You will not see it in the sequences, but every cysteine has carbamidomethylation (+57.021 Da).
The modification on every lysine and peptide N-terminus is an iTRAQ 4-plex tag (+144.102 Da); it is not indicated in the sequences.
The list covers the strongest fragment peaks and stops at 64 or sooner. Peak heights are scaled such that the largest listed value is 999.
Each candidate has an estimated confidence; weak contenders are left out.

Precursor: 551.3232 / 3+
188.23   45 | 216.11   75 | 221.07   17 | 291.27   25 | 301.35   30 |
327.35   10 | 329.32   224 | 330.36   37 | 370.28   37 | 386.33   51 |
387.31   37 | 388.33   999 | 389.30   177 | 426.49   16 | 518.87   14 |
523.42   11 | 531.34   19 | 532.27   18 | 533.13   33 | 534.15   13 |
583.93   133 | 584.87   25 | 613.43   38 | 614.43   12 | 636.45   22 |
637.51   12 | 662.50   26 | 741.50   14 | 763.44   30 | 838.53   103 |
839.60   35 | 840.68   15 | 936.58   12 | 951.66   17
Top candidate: ALPPLPRPPT[Phospho]PK
How sure: 0.99
Mods: phosphorylation on T10
Precursor error: +0.7 ppm
Protein: NAD-dependent protein deacylase sirtuin-6 (SIRT6, Q8N6T7)
Position in protein: 285-296
Neutral mass: 1650.948 Da
Residues whose order the peaks leave open: P6-R7, P8-T10
Assignments:
y1: 291.27
y2: 388.33
y5: 763.44
y10 2+: 662.50
b1: 216.11
b2: 329.32
b4: 523.42
b5: 636.45
y2-H2O: 370.28
y10-H3PO4 2+: 613.43
b10-H3PO4 2+: 583.93
a1: 188.23
a2: 301.35
y2 iso1: 389.30
b5 iso1: 637.51

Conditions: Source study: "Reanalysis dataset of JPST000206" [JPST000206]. Sampled organism(s): Homo sapiens. Conditions of this sample: strain: HCT116; material: cells; extract: IMAC phosphopeptide enrichment; itraq mix: metastatic clone (116, 117) and non-metastatic parent clone (114, 115). The proteins had been digested by trypsin. The instrument in this experiment was LTQ Orbitrap Velos. Fragment m/z values are accurate only to about 0.5.